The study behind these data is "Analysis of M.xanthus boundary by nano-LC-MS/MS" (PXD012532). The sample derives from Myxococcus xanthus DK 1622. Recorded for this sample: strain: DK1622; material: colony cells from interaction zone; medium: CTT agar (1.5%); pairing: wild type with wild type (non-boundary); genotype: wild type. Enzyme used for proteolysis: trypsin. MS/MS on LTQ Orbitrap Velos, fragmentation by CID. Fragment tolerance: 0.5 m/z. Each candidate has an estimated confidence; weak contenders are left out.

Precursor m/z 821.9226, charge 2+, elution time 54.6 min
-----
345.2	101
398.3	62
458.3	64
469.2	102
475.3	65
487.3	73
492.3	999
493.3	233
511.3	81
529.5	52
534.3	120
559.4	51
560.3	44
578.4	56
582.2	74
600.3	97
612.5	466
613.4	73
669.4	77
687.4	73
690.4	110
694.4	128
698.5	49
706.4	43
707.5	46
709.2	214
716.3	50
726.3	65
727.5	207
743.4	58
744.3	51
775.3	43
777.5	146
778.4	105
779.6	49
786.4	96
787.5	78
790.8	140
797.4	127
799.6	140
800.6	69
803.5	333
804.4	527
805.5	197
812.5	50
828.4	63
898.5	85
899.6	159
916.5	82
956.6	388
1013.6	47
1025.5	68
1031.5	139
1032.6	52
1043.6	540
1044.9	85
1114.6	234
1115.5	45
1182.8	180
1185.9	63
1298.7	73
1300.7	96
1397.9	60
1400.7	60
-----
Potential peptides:
- ISAADAASGATDPAVVAR (prob. 0.99)
Mods: none; Elemental formula: C68H115N21O26; Cleavages seen: 10 of 17; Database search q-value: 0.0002; From protein: Peptidase, S1A (Chymotrypsin) subfamily (MXAN_1650, Q1DBS1); Position in protein: 148-165; Species: Myxococcus xanthus
Identified fragments:
* 345.2 = y3
* 458.3 = b5
* 511.3 = b6-H2O
* 582.2 = b7-H2O
* 600.3 = b7
* 612.5 = y6
* 613.4 = y6 isotope
* 669.4 = b8-H2O
* 687.4 = b8
* 716.3 = a9
* 727.5 = y7
* 797.4 = b10-H2O
* 828.4 = y8
* 898.5 = b11-H2O
* 899.6 = y9
* 916.5 = b11
* 956.6 = y10
* 1013.6 = b12-H2O
* 1025.5 = y11-H2O
* 1031.5 = b12
* 1032.6 = b12 isotope
* 1043.6 = y11
* 1114.6 = y12
* 1115.5 = y12 isotope
* 1298.7 = b15
* 1300.7 = y14